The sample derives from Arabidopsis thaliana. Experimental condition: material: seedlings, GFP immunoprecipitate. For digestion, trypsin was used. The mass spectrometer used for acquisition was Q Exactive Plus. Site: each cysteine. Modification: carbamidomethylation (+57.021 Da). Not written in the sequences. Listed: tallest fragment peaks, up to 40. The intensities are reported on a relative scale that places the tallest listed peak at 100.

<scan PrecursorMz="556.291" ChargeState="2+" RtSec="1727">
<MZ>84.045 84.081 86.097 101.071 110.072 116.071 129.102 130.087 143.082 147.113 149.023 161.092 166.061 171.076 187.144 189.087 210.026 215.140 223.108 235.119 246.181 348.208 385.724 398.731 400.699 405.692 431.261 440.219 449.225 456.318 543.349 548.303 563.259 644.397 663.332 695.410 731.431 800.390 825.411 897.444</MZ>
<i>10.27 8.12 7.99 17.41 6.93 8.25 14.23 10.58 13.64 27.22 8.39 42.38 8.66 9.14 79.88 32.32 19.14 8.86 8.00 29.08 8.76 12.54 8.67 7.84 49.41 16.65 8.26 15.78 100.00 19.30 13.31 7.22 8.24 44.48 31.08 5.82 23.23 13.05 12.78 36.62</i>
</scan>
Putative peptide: TIPHDAAASTK (almost certain)
Mods: none
Monoisotopic mass: 1110.5669 Da
Bonds covered: 5 of 10
Assignments:
84.081 → immonium K-NH3
86.097 → immonium L/I
110.072 → immonium H
129.102 → y1-H2O
130.087 → y1-NH3
143.082 → int AA
147.113 → y1
161.092 → int ST-CO
171.076 → int ST-H2O
187.144 → a2
189.087 → int ST
215.140 → b2
235.119 → int PH
400.699 → y8++
440.219 → y9-H2O++
449.225 → y9++
548.303 → y6
563.259 → int PHDAAA
663.332 → y7
800.390 → y8
897.444 → y9